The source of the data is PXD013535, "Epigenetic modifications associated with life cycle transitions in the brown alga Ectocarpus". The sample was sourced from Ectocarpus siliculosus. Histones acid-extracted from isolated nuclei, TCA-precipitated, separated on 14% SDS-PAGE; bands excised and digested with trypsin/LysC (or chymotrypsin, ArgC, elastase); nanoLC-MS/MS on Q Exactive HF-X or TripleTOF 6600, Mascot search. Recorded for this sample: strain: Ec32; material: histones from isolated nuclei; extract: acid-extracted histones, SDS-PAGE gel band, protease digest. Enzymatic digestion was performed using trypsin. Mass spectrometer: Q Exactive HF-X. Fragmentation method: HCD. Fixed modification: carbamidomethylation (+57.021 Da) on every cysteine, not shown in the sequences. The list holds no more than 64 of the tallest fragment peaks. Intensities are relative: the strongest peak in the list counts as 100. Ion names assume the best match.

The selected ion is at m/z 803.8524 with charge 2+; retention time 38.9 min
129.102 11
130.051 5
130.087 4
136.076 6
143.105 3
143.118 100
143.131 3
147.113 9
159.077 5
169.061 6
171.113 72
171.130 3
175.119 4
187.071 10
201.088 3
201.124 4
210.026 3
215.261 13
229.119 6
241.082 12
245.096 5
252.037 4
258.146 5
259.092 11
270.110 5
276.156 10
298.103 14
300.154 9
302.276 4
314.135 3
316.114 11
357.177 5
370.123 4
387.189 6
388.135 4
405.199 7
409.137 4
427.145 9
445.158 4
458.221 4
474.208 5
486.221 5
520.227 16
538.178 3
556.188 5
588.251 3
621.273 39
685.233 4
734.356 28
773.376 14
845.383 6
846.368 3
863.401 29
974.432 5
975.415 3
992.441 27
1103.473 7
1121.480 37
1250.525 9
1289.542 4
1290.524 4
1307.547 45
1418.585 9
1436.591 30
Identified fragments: 147.113 is y1 +K | 276.156 is y2 +E | 405.199 is y3 +E | 520.227 is y4 +D | 621.273 is y5 +T | 734.356 is y6 +L | 863.401 is y7 +E | 992.441 is y8 +E | 1121.480 is y9 +E | 1250.525 is y10 +E | 1307.547 is y11 +G | 1436.591 is y12 +E | 171.113 is b2 +AV | 300.154 is b3 +E | 357.177 is b4 +G | 486.221 is b5 +E | 129.102 is y1-H2O | 130.087 is y1-NH3 | 258.146 is y2-H2O | 387.189 is y3-H2O | 845.383 is y7-H2O | 846.368 is y7-NH3 | 974.432 is y8-H2O | 975.415 is y8-NH3 | 1103.473 is y9-H2O | 1289.542 is y11-H2O | 1290.524 is y11-NH3 | 1418.585 is y12-H2O | 143.118 is a2 | 159.077 is int. EG-CO | 169.061 is int. EG-H2O | 187.071 is int. EG | 201.124 is int. VE-CO | 229.119 is int. VE | 241.082 is int. EE-H2O | 259.092 is int. EE | 298.103 is int. EGE-H2O | 316.114 is int. EGE | 370.123 is int. EEE-H2O | 388.135 is int. EEE | 445.158 is int. EGEE
Leading candidate: AVEGEEEELTDEEK
Posterior probability: 99%
Elemental formula: C65H103N15O32
Calculated mass: 1605.6894 Da
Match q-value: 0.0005
Taxon: Ectocarpus siliculosus
Cleavage: one end was not made by the enzyme